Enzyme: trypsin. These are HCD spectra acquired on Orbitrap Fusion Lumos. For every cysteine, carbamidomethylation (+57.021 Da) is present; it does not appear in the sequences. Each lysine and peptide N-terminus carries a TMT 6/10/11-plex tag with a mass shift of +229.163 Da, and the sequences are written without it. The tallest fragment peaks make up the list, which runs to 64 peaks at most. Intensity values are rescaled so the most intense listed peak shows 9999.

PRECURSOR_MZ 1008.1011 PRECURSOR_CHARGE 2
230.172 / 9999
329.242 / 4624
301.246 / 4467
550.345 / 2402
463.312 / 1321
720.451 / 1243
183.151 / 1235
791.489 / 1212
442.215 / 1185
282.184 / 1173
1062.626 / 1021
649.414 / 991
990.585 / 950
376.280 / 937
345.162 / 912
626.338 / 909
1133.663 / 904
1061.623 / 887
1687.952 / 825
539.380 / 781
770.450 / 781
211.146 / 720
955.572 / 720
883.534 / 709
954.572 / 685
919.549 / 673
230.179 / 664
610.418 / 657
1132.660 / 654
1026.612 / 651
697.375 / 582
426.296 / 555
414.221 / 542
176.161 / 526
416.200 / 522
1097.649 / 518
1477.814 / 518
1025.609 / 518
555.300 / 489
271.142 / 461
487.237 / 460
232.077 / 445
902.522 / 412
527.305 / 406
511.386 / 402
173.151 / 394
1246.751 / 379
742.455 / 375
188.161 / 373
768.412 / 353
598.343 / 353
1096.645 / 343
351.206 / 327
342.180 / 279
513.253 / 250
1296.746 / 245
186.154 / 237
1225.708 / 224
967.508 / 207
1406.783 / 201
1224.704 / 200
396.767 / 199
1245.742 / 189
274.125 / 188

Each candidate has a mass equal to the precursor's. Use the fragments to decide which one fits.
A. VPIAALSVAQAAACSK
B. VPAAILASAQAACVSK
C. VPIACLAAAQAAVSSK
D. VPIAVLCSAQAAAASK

C, sequence VPIACLAAAQAAVSSK. Ion types: b and y; matched: 6 for A, 4 for B, 21 for C and 6 for D.

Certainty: confident, 99%
Assignments: 376.280 y1 | 463.312 y2 | 550.345 y3 | 649.414 y4 | 720.451 y5 | 791.489 y6 | 919.549 y7 | 990.585 y8 | 1061.623 y9 | 1132.660 y10 | 1245.742 y11 | 329.242 b1 | 426.296 b2 | 539.380 b3 | 610.418 b4 | 770.450 b5 | 883.534 b6 | 954.572 b7 | 1025.609 b8 | 1096.645 b9 | 1224.704 b10 | 902.522 y7-NH3 | 301.246 a1 | 511.386 a3 | 742.455 a5 | 183.151 internal PI-CO | 211.146 internal PI | 232.077 internal AC | 271.142 internal AAQ | 274.125 internal CL | 282.184 internal PIA | 342.180 internal AAAQ | 345.162 internal IAC | 416.200 internal ACLA | 442.215 internal PIAC | 555.300 internal PIACL | 626.338 internal PIACLA | 230.172 tag ion | 955.572 b7 isotope | 1026.612 b8 isotope | 1062.626 y9 isotope | 1133.663 y10 isotope | 1225.708 b10 isotope